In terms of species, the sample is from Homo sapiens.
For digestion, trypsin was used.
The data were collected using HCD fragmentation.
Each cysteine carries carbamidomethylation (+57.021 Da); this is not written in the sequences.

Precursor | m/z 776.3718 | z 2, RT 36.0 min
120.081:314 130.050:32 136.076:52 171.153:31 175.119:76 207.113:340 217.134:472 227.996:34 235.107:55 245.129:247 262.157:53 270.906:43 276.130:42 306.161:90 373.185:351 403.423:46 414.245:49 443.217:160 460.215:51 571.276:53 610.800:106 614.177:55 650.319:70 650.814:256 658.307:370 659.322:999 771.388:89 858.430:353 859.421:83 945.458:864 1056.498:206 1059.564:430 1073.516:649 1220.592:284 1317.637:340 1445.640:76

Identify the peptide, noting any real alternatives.
SFPFQSSLSQHMR
Chance of being right: 0.99
Could also be: none

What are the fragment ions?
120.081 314 imm(F)
130.050 32 unknown
136.076 52 unknown
171.153 31 unknown
175.119 76 y1
207.113 340 a2
217.134 472 internal FP-CO
227.996 34 unknown
235.107 55 b2
245.129 247 internal FP
262.157 53 unknown
270.906 43 unknown
276.130 42 unknown
306.161 90 y2
373.185 351 internal PFQ
403.423 46 unknown
414.245 49 unknown
443.217 160 y3
460.215 51 unknown
571.276 53 y4
610.800 106 y10^2
614.177 55 unknown
650.319 70 y11-H2O^2
650.814 256 y11-NH3^2
658.307 370 y5
659.322 999 y11^2
771.388 89 y6
858.430 353 y7
859.421 83 unknown
945.458 864 y8
1056.498 206 y9-NH3
1059.564 430 unknown
1073.516 649 y9
1220.592 284 y10
1317.637 340 y11
1445.640 76 unknown

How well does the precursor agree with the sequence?
m/z (calc) = 776.3723; error = -0.6 ppm.

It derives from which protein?
Zinc finger protein 516 (ZNF516, Q92618), residues 42 to 54.